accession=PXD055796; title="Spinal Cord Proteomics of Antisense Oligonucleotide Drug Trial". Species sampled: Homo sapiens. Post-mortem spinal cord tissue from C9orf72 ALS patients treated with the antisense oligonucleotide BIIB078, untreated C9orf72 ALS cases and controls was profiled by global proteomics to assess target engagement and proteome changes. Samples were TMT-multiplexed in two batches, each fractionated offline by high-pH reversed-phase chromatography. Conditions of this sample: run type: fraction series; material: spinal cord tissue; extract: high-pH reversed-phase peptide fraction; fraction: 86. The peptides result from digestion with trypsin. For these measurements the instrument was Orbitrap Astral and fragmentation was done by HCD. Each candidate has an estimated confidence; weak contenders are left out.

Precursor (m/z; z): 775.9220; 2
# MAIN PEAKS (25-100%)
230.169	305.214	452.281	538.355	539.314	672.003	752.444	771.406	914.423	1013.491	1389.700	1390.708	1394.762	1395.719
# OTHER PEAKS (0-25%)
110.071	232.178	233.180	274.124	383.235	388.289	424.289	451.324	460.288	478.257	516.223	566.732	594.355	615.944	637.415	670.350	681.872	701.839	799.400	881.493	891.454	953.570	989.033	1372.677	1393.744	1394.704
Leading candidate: (+304.21)-FSMEDVSK(+304.21) (confidence 99%)
Mods: a TMTpro tag on the N-terminus and a TMTpro tag on K8
Formula: C56[13C]14H113N11[15N]4O21S
Theoretical neutral mass: 1549.8307 Da
Error: -0.8 ppm
Cleavages seen: 7 of 7
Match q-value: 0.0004
Neutral mass: 1549.829 Da
Assignments: intact tag 305.214, a_1 424.289, y_1 451.324, b_1 452.281, y_2 538.355, b_2 539.314, y_3 637.415, b_3 670.350, y_4 752.444, a_4 771.406, b_4 799.400, y_5 881.493, b_5 914.423, b_6 1013.491